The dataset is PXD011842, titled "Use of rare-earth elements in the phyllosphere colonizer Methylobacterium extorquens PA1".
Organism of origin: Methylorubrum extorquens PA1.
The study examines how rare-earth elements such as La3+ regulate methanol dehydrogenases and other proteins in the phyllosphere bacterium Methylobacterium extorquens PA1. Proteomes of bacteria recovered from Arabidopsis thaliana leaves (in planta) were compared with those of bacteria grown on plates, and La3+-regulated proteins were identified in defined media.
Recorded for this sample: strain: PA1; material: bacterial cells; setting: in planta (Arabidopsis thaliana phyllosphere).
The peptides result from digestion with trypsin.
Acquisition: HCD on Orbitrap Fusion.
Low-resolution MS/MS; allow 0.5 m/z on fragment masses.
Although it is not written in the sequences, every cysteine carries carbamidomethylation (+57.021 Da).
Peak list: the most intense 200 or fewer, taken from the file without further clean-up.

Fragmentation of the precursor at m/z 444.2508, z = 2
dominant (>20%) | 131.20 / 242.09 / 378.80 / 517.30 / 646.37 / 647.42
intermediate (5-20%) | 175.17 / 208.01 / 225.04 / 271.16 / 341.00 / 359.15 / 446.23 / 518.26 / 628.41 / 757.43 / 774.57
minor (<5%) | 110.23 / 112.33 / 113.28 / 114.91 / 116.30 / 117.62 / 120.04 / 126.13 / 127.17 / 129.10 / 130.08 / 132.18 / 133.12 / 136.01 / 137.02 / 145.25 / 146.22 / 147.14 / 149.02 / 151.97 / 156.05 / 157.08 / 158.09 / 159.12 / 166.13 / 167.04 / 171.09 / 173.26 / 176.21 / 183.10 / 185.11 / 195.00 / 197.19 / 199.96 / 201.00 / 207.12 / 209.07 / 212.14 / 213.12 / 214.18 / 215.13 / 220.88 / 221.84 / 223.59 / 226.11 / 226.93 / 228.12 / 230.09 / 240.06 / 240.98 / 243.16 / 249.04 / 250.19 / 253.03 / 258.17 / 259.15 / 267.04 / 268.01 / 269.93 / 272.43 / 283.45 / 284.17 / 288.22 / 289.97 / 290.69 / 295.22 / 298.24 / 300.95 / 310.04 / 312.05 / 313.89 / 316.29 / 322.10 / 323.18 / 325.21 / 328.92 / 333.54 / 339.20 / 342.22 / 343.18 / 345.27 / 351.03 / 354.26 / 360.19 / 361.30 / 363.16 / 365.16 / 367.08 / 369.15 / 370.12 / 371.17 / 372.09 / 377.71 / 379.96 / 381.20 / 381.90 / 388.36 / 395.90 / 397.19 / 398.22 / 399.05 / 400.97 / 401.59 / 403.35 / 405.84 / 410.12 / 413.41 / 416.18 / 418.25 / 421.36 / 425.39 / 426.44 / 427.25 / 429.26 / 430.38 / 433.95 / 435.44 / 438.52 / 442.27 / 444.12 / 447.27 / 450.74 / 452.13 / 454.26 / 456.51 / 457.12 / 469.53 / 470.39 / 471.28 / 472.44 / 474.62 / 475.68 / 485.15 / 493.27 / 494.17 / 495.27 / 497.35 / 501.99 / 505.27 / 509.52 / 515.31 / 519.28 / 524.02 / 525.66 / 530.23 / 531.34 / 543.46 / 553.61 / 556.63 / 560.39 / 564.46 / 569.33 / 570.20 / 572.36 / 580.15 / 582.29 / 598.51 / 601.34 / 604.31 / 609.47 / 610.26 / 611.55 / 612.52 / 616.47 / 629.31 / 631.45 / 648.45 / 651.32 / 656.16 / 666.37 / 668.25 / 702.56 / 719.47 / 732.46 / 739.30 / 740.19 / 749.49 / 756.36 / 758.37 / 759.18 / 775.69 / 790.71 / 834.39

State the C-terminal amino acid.
Residue: arginine (R).

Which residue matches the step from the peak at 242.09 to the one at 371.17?
The gap amounts to 129.08; the matching residue is glutamate (E) at residue mass 129.04.

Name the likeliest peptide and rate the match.
IQEASALR, 99%

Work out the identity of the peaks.
158.09: y1-NH3 | 175.17: y1 | 214.18: a2 | 225.04: b2-NH3 | 242.09: b2 | 271.16: y2-NH3 | 288.22: y2 | 354.26: b3-NH3 | 359.15: y3 | 360.19: y3 isotope | 371.17: b3 | 372.09: b3 isotope | 378.80: y7-H2O++ | 429.26: y4-NH3 | 430.38: y4-NH3 isotope | 517.30: y5 | 518.26: y5 isotope | 628.41: y6-H2O | 646.37: y6 | 647.42: y6 isotope | 756.36: y7-H2O | 757.43: y7-NH3 | 758.37: y7-NH3 isotope | 774.57: y7 | 775.69: y7 isotope

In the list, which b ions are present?
b2 and b3.

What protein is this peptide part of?
Lysozyme inhibitor LprI N-terminal domain-containing protein (BK022_18735, A0A1S1P1E2), residues 39 to 46.